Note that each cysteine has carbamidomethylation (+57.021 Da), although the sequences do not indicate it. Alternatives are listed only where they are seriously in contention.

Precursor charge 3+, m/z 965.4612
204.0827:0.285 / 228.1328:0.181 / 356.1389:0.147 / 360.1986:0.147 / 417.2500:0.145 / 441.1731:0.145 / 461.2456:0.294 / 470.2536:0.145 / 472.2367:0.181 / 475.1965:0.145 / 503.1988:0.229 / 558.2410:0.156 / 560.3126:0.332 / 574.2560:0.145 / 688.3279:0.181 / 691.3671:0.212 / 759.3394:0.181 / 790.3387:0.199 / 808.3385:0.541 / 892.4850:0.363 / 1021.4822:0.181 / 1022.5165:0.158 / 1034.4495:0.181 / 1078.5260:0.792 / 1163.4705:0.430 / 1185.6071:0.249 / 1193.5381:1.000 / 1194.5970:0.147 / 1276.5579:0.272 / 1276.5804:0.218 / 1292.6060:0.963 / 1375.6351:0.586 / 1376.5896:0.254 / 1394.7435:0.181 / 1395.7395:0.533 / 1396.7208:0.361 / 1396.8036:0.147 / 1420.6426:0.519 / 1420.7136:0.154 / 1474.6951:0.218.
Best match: MYAHGFTPEELVVQVDGGCLMVTGQR
ID confidence: 0.99
Mods: only the fixed ones
Molecular formula: C125H196N34O39S3
Precursor error: +2.0 ppm
Protein: Heat shock protein beta-9 (A0A4X1U196)
Organism: Sus scrofa
Precursor neutral mass: 2893.362 Da
Order taken from the database: M1-H4, G5-T7, P8-E9, G18-L20, G24-R26
Peak identities: 228.13 = VQ internal, 360.20 = y3, 461.25 = y4, 503.20 = b4, 560.31 = y5, 688.33 = b12(2+), 691.37 = y6, 790.34 = b7-18, 808.34 = b7, 1021.48 = y9, 1034.45 = b9, 1078.53 = y10, 1163.47 = b10, 1193.54 = y11, 1276.56 = b11, 1292.61 = y12, 1375.64 = b12, 1420.64 = y13, 1474.70 = b13

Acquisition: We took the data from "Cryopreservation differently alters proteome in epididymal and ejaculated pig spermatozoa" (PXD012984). Organism: Sus scrofa domesticus. Experimental condition: material: spermatozoa. Digestion was done with trypsin. Acquisition was done on TripleTOF 5600.